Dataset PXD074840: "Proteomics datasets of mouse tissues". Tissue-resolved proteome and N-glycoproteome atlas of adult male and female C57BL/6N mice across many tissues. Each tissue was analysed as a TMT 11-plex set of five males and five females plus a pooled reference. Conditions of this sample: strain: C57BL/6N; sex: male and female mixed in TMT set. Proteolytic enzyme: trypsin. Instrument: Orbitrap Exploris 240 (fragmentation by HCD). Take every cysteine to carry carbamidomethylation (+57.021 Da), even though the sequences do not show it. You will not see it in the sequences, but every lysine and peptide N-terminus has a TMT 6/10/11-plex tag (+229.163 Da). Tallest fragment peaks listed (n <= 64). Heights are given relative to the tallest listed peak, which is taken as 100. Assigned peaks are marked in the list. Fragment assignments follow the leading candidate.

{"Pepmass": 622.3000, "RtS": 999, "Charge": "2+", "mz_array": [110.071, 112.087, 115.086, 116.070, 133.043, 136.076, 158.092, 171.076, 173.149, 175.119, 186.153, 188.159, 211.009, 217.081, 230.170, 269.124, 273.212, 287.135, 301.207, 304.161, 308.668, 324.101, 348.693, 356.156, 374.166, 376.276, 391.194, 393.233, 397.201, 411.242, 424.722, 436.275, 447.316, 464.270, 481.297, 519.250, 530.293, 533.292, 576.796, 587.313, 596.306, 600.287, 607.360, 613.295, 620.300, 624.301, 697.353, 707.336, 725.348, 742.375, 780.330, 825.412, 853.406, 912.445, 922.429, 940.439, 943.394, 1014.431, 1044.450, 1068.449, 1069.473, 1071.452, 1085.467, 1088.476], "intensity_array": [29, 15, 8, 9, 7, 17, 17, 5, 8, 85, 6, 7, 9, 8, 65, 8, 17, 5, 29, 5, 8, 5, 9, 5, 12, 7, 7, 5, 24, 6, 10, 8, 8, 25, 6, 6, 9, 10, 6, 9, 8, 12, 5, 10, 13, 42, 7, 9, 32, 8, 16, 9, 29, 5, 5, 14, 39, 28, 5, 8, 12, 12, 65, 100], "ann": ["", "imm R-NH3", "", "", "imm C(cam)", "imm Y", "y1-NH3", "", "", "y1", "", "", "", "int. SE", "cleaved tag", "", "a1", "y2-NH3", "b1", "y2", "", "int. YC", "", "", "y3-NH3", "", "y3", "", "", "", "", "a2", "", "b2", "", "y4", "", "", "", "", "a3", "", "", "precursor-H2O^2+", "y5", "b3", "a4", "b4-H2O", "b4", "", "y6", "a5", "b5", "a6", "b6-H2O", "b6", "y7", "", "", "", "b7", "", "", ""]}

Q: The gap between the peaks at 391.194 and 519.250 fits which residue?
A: gap=128.056; residue=glutamine (Q); residue mass=128.059

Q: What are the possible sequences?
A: AYCTQSER (99%)

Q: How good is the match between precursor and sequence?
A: The calculated m/z comes out at 622.3006, for an error of -0.9 ppm.

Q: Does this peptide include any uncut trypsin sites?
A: It has none.

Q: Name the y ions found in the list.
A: y1, y2, y3, y4, y5, y6 and y7.